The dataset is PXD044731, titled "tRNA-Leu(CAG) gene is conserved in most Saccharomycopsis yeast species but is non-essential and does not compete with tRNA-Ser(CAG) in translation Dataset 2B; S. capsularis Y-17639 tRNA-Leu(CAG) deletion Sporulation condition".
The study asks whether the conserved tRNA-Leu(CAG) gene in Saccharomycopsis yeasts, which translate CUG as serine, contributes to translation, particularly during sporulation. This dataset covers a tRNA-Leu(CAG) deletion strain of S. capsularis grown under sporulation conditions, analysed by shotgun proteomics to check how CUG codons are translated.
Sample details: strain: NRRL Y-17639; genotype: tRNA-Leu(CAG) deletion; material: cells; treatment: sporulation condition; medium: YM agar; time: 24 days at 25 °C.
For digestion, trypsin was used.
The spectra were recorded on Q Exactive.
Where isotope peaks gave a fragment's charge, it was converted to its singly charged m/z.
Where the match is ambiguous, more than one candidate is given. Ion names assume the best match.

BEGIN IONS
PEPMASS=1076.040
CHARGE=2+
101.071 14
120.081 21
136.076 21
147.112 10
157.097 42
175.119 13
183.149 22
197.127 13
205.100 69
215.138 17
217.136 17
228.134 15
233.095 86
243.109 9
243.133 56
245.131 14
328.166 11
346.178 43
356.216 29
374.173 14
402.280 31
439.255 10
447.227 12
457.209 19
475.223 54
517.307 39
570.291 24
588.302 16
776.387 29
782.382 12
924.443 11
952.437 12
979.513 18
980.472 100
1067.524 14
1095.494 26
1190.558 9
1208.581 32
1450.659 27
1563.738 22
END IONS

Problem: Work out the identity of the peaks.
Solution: y_1 (147.112), y_3 (402.280), y_4 (517.307), y_7 (776.387), y_9 (980.472), y_10 (1095.494), y_11 (1208.581), y_14(2+) (782.382), b_2 (233.095), b_3 (346.178), b_4 (475.223), b_5 (588.302), b_3-18 (328.166), b_4-18 (457.209), b_5-18 (570.291), a_2 (205.100), a_4 (447.227), precursor-17(2+) (1067.524), internal LE-28 (215.138), internal ML-28 (217.136), internal LN (228.134), internal NQ (243.109), internal LE (243.133), internal ML (245.131), internal LEL (356.216), internal MLE (374.173), immonium Q (101.071), immonium F (120.081)

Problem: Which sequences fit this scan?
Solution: TMLELLNQLDGFGSDDRVK
Conf.: 99%

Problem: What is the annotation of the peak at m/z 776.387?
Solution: The annotation at m/z 776.387 is y_7, which stands for the last 7 residues (GSDDRVK), charge 1+.

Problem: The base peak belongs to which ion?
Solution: m/z 980.472 represents y_9, namely the last 9 residues (GFGSDDRVK), charge 1+.